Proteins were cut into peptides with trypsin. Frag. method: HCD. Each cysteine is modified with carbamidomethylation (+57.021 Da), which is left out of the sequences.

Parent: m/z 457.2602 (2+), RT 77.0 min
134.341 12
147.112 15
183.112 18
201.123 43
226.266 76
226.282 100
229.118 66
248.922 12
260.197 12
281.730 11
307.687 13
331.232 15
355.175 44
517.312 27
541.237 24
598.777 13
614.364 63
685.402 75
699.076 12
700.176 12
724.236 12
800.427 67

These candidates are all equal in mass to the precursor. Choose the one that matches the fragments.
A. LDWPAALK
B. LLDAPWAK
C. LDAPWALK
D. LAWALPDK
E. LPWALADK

Candidate C: LDAPWALK. Matched b and y ions by option: 6 for A, 2 for B, 9 for C, 2 for D and 2 for E.

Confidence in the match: high
Labelled peaks: [(147.112, "y(1)"), (201.123, "a(2)"), (229.118, "b(2)"), (260.197, "y(2)"), (307.687, "y(5)(2+)"), (331.232, "y(3)"), (355.175, "int(APW)"), (517.312, "y(4)"), (614.364, "y(5)"), (685.402, "y(6)"), (800.427, "y(7)")]